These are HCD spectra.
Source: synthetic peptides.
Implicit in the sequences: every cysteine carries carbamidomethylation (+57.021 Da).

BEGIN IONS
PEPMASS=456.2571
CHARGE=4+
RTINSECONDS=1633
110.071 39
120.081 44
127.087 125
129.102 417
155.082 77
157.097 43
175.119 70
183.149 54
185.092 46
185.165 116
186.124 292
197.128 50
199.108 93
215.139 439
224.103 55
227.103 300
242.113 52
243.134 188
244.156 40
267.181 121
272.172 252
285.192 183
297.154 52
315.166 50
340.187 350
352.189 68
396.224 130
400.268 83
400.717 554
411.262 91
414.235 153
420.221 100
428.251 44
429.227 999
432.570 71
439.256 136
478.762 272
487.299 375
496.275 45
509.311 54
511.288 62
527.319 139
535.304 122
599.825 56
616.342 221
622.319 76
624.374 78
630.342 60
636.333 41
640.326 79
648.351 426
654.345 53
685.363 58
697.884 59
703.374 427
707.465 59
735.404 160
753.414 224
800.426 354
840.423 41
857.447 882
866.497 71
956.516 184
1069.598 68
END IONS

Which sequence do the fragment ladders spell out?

In neutral form, the 4+ precursor at m/z 456.2571 has a mass of 1820.999 Da.

With water plus a proton (19.018) as the starting point, the y ladder from the C-terminus reads:
y1 175.119: +156.101 = R
y2 272.172: +97.053 = P
y3 400.268: +128.096 = K
y4 487.299: +87.031 = S
y5 616.342: +129.043 = E
y6 703.374: +87.032 = S
y7 800.426: +97.052 = P
y8 857.447: +57.021 = G
y9 956.516: +99.069 = V
y10 1069.598: +113.082 = L/I
Difference between MH+ and the last y ion: 752.41 = an unresolved gap

b ladder from the N-terminus, baseline proton = 1.007:
b2 243.134: +242.127 = perhaps E + L/I, or K + N (order unknown)
b4 428.251: +185.117 = perhaps G + K (order unknown)
b5 527.319: +99.068 = V
b6 624.374: +97.055 = P
b7 753.414: +129.040 = E
b8 866.497: +113.083 = L/I

Partial sequence: {242.127}{185.117}VPELVGPSESKPR. L = Leu or Ile.

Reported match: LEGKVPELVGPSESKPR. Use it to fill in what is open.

242.127 Da is LE, whose residues add up to 242.127.
185.117 Da is GK, whose residues add up to 185.116.
The peptide's calculated mass is 1821.000 Da.

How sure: confident
Assigned peaks: [(175.12, "y1"), (272.17, "y2"), (400.27, "y3"), (487.30, "y4"), (244.16, "y4 2+"), (616.34, "y5"), (703.37, "y6"), (352.19, "y6 2+"), (800.43, "y7"), (400.72, "y7 2+"), (857.45, "y8"), (429.23, "y8 2+"), (956.52, "y9"), (478.76, "y9 2+"), (1069.60, "y10"), (535.30, "y10 2+"), (599.83, "y11 2+"), (648.35, "y12 2+"), (432.57, "y12 3+"), (697.88, "y13 2+"), (243.13, "b2"), (428.25, "b4"), (527.32, "b5"), (624.37, "b6"), (753.41, "b7"), (866.50, "b8"), (685.36, "y6-H2O"), (840.42, "y8-NH3"), (420.22, "y8-H2O 2+"), (509.31, "b5-H2O"), (735.40, "b7-H2O"), (215.14, "a2"), (127.09, "int GP-CO"), (129.10, "int VG-CO"), (155.08, "int GP"), (157.10, "int VG"), (185.09, "int PS"), (186.12, "int GK"), (197.13, "int VP"), (199.11, "int PE-CO"), (224.10, "int GPS-H2O"), (227.10, "int PE"), (242.11, "int GPS"), (285.19, "int GKV"), (297.15, "int EGK-H2O"), (315.17, "int EGK"), (340.19, "int PEL"), (414.24, "int EGKV"), (439.26, "int VPEL"), (496.28, "int PELVG")]